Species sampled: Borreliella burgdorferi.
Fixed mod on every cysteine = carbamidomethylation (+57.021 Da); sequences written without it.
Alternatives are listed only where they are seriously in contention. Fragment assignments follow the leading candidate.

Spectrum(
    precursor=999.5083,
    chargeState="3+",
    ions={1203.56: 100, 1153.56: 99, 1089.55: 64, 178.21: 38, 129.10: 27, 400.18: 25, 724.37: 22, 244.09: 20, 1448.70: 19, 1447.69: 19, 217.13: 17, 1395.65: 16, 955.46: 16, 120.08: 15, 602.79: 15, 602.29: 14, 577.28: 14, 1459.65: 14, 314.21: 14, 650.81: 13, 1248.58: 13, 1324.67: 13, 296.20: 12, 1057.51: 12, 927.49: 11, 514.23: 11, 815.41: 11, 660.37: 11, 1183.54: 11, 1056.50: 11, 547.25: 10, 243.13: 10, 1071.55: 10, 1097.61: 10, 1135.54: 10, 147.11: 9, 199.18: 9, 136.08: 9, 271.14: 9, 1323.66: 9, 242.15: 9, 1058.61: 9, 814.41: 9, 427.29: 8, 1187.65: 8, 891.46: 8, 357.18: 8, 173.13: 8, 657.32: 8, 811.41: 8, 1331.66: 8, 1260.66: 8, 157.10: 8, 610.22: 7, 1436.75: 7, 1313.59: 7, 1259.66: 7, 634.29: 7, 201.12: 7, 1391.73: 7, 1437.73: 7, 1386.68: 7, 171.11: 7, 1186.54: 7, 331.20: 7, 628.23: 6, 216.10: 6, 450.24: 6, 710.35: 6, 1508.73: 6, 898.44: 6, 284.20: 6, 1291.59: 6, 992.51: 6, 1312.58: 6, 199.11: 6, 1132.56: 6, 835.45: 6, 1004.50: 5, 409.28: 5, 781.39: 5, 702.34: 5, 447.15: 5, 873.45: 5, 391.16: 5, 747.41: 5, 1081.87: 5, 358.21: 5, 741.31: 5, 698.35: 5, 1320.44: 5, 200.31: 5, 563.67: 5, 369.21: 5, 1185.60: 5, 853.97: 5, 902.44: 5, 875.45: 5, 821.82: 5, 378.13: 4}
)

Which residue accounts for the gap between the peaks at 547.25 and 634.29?
The match is serine (S): gap 87.04, residue mass 87.03.

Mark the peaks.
{"b10": 1203.56, "y11": 1153.56, "y11-CH4SO": 1089.55, "y1-H2O": 129.10, "b3": 400.18, "y6": 724.37, "internal-EN": 244.09, "b12 M+1": 1448.70, "b12": 1447.69, "y9": 955.46, "immonium F": 120.08, "b10 2+ M+1": 602.79, "b10 2+": 602.29, "y11 2+": 577.28, "b11 2+": 650.81, "y13 M+1": 1324.67, "y10 M+1": 1057.51, "y4": 514.23, "y6-CH4SO": 660.37, "y10": 1056.50, "b4": 547.25, "a2": 243.13, "y11-H2O": 1135.54, "y1": 147.11, "immonium Y": 136.08, "y13": 1323.66, "y9-CH4SO": 891.46, "y7": 811.41, "y13-CH4SO M+1": 1260.66, "y14": 1436.75, "y13-CH4SO": 1259.66, "b5": 634.29, "internal-LG": 171.11, "b10-NH3": 1186.54, "internal-EN-CO": 216.10, "y4-CH4SO": 450.24, "y14-NH3 2+": 710.35, "y8": 898.44, "internal-ILG": 284.20, "y10-CH4SO": 992.51, "internal-PT": 199.11, "y7-CH4SO": 747.41, "internal-PFI": 358.21, "internal-GLPT": 369.21, "b22 2+": 1185.60}

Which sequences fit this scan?
[+42.0106]-IN[+0.9840]EFSPTKENPFILGLPTGSSPIGM[+15.9949]YK
Posterior probability: 99%

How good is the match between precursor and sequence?
From the calculated m/z, 999.5036, an error of +4.7 ppm follows.

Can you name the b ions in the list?
b3, b4, b5, b10, b11, b12 and b22.

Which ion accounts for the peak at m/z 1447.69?
It is b12 at m/z 1447.69: the first 12 residues (INEFSPTKENPF), charge 1+.

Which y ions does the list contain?
y1, y4, y6, y7, y8, y9, y10, y11, y13 and y14.